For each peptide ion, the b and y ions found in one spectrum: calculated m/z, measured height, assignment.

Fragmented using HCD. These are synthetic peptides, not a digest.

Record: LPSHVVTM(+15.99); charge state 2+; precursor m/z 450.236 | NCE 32
166.053,97 [y1]
211.144,5 [b2]
267.101,100 [y2]
267.655,2 [b5++]
298.176,2 [b3]
366.169,9 [y3]
393.694,23 [y7++]
435.235,21 [b4]
465.238,6 [y4]
534.303,37 [b5]
602.297,6 [y5]
633.372,20 [b6]
689.329,10 [y6]
734.420,5 [b7]
786.381,30 [y7]

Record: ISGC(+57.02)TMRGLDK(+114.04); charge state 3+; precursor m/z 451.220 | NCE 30
201.123,72 [b2]
258.145,4 [b3]
261.156,75 [y1]
376.183,48 [y2]
432.197,4 [b8++]
467.742,6 [y7++]
489.267,13 [y3]
546.288,11 [y4]
547.758,100 [y8++]
576.268,27 [y9++]
619.784,57 [y10++]
702.389,21 [y5]
833.430,34 [y6]
863.386,54 [b8]
934.477,60 [y7]
1091.497,7 [b10]
1094.508,9 [y8]

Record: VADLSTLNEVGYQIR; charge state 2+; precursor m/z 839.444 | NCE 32
171.113,15 [b2]
175.119,15 [y1]
286.140,100 [b3]
288.203,9 [y2]
399.224,12 [b4]
416.262,14 [y3]
486.256,5 [b5]
579.325,11 [y4]
587.304,4 [b6]
636.346,66 [y5]
700.388,2 [b7]
735.415,42 [y6]
864.457,26 [y7]
943.473,5 [b9]
978.500,83 [y8]
1091.584,39 [y9]
1192.632,43 [y10]
1262.626,5 [b12]
1279.664,57 [y11]
1392.748,5 [y12]
1507.775,7 [y13]
1578.812,1 [y14]

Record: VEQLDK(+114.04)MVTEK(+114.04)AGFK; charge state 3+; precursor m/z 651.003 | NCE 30
147.113,24 [y1]
229.118,50 [b2]
294.181,5 [y2]
351.203,18 [y3]
357.177,29 [b3]
422.240,20 [y4]
447.738,10 [y7++]
470.261,3 [b4]
585.288,7 [b5]
664.378,22 [y5]
683.861,20 [y10++]
741.375,27 [y11++]
765.385,4 [b11++]
793.420,23 [y6]
797.917,35 [y12++]
827.426,6 [b6]
829.414,4 [b13++]
861.946,20 [y13++]
894.468,100 [y7]
926.467,24 [y14++]
958.466,9 [b7]
993.536,47 [y8]
1124.577,25 [y9]